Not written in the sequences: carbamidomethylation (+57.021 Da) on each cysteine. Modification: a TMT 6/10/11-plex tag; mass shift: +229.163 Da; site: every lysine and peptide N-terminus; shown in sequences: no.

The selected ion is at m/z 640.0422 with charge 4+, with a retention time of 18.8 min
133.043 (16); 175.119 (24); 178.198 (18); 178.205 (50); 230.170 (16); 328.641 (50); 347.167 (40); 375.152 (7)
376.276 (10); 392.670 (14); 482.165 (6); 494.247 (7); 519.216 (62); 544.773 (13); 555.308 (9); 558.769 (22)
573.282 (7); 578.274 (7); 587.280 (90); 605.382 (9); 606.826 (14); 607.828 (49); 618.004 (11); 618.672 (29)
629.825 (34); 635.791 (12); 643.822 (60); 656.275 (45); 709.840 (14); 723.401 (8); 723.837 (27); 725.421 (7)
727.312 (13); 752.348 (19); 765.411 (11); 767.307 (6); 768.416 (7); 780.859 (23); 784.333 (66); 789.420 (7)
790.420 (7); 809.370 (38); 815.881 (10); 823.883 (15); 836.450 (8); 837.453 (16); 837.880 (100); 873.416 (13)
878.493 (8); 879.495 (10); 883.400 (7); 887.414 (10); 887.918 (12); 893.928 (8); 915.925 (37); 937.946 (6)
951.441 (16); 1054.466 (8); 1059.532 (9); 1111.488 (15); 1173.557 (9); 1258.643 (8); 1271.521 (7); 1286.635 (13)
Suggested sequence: GREPASCEGLCGGGGVGAHGDGDR (99%)
Monoisotopic mass: 2556.1397 Da | Mass error: +0.0 ppm | Share of listed intensity explained: 69% | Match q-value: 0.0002 | Species: Mus musculus | Neutral mass: 2556.140 Da | Stretches of unproven order: G1-C7, G20-D21, G22-D23
Interpreted peaks:
133.043	Imm-C(cam)
175.119	y1
230.170	intact tag
328.641	y6++
347.167	y3
392.670	y8++
494.247	b7++
519.216	y5
555.308	b3-NH3
558.769	b8++
578.274	b9-H2O++
587.280	b9++
635.791	precursor-NH3++++
643.822	b10++
656.275	y6
723.401	b5-NH3
723.837	b11++
727.312	y7
752.348	b12++
767.307	y8-NH3
780.859	b13++
784.333	y8
809.370	b14++
837.880	b15++
883.400	y9
887.414	b16++
887.918	b16++ iso1
915.925	b17++
951.441	b18++
1054.466	y12
1111.488	y13
1173.557	b9
1258.643	a10
1271.521	y14
1286.635	b10

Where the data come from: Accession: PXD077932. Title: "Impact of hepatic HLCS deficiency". The specimen is from Mus musculus. The sample was digested using trypsin. For these measurements the instrument was Orbitrap Fusion Lumos and fragmentation was done by HCD.